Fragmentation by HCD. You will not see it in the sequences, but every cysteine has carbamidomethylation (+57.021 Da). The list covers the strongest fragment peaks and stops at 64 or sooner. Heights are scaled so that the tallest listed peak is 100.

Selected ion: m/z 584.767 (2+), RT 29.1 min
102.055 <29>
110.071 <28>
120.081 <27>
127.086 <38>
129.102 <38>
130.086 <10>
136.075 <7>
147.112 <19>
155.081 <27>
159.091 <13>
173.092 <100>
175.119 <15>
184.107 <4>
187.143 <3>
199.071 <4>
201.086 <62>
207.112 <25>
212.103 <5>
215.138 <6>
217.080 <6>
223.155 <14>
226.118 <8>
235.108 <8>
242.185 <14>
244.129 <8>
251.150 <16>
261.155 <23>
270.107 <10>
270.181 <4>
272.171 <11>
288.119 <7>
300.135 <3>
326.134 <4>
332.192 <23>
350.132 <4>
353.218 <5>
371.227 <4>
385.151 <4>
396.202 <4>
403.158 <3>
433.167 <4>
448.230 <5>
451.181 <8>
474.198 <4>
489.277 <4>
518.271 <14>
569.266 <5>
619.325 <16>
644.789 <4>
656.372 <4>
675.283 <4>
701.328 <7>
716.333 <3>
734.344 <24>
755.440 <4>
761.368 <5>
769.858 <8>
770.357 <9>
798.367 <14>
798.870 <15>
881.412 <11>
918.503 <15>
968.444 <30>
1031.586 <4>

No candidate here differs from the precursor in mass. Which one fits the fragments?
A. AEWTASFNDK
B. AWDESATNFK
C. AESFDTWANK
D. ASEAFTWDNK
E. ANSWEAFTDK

Final answer: C, AESFDTWANK.

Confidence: near certain
Fragment matches: 147.11 [y1+] | 261.16 [y2+] | 332.19 [y3+] | 518.27 [y4+] | 734.34 [y6+] | 881.41 [y7+] | 968.44 [y8+] | 201.09 [b2+] | 288.12 [b3+] | 129.10 [y1-H2O+] | 130.09 [y1-NH3+] | 244.13 [y2-NH3+] | 716.33 [y6-H2O+] | 270.11 [b3-H2O+] | 173.09 [a2+] | 199.07 [int(ES-H2O)] | 207.11 [int(SF-CO)] | 217.08 [int(ES)] | 235.11 [int(SF)] | 350.13 [int(SFD)] | 385.15 [int(DTW-H2O)] | 403.16 [int(DTW)] | 451.18 [int(SFDT)] | 474.20 [int(DTWA)] | 102.06 [E immonium] | 120.08 [F immonium] | 159.09 [W immonium]